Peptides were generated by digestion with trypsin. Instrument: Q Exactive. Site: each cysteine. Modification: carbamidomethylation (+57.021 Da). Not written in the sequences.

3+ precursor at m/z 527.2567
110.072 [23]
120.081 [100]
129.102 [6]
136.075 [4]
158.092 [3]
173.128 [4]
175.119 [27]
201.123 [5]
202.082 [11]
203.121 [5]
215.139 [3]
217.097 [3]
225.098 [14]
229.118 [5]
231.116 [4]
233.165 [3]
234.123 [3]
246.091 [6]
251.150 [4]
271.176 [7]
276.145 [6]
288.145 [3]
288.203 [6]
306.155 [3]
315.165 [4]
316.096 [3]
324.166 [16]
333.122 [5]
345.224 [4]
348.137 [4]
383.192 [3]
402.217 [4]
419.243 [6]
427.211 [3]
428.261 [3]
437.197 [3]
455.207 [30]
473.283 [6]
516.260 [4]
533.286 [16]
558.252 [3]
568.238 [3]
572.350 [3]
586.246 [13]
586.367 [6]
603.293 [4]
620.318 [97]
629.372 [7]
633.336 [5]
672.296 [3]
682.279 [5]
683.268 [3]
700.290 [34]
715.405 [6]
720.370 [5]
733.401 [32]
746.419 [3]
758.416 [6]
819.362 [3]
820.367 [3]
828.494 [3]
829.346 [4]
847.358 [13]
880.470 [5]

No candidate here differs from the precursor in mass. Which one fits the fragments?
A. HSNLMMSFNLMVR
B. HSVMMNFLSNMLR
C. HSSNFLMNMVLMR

Pick B, HSVMMNFLSNMLR. Looking at matched b and y ions, we get 3 for A, 13 for B and 4 for C.

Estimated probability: 99%
Fragment matches:
  110.07 immonium H
  120.08 immonium F
  158.09 y1-NH3
  173.13 int(LS-CO)
  175.12 y1
  201.12 int(LS)
  202.08 int(SN)
  203.12 int(VM-CO)
  225.10 b2
  231.12 int(VM)
  246.09 int(MN)
  271.18 y2-NH3
  288.20 y2
  306.16 b3-H2O
  315.17 int(LSN)
  324.17 b3
  333.12 int(SNM)
  402.22 y3-NH3
  419.24 y3
  427.21 a4
  437.20 b4-H2O
  455.21 b4
  516.26 y4-NH3
  533.29 y4
  558.25 a5
  568.24 b5-H2O
  586.25 b5
  603.29 y5-NH3
  620.32 y5
  672.30 a6
  682.28 b6-H2O
  683.27 b6-NH3
  700.29 b6
  733.40 y6
  819.36 a7
  820.37 a7 13C
  829.35 b7-H2O
  847.36 b7
  880.47 y7